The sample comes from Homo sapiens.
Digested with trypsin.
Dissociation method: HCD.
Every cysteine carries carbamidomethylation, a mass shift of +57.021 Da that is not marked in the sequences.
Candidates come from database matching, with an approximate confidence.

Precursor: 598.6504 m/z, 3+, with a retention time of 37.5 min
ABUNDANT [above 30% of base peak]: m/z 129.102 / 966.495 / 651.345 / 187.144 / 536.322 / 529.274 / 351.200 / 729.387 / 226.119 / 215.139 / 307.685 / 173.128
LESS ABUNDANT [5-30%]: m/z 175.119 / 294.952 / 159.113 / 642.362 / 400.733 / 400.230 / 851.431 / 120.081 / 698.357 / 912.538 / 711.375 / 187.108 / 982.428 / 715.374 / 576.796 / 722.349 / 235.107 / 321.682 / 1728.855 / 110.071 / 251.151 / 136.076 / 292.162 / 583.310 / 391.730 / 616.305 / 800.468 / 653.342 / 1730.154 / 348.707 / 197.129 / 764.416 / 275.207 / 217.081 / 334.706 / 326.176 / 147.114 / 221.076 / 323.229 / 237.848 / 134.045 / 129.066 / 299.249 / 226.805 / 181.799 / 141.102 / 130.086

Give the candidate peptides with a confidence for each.
RKDEISVDSLDFNKK (very high, 99%)

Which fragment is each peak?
{"y1": 147.114, "y2": 275.207, "y4": 536.322, "y5": 651.345, "y5²⁺": 326.176, "y6": 764.416, "y8": 966.495, "y10²⁺": 576.796, "b3": 400.230, "b4": 529.274, "b5": 642.362, "b5²⁺": 321.682, "b6": 729.387, "y1-H2O": 129.102, "y1-NH3": 130.086, "b6-H2O": 711.375, "imm(F)": 120.081}

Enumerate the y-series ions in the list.
y1, y2, y4, y5, y6, y8 and y10.

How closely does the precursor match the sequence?
Since the calculated m/z is 598.6513, the error works out to -1.4 ppm.

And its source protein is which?
Serine/threonine-protein phosphatase 2A 55 kDa regulatory subunit B delta isoform (PPP2R2D, Q66LE6), residues 410 to 424.